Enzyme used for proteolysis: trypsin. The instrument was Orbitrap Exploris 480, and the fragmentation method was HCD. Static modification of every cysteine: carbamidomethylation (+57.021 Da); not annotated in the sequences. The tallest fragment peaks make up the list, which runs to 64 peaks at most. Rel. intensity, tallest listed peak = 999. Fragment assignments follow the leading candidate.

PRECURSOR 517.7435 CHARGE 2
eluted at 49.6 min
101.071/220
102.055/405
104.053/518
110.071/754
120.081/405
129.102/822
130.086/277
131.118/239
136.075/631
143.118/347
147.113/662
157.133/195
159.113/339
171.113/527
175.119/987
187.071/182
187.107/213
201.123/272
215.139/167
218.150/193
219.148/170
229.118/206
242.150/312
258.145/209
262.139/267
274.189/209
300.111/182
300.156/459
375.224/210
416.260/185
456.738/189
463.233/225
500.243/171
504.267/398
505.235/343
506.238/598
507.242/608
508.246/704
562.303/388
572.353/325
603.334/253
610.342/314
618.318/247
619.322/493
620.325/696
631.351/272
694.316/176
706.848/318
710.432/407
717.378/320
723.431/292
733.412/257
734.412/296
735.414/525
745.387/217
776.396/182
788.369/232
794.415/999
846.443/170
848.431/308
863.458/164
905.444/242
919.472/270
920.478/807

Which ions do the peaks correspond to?
147.11: y1 | 262.14: y2 | 375.22: y3 | 504.27: y4 | 603.33: y5 | 717.38: y6 | 905.44: y8 | 187.07: b2 | 129.10: y1-H2O | 130.09: y1-NH3 | 102.06: a1 | 104.05: imm(M)

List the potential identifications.
EGMNVELDK (99%)

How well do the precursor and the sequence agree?
The calculated m/z is 517.7448, so the error is -2.5 ppm.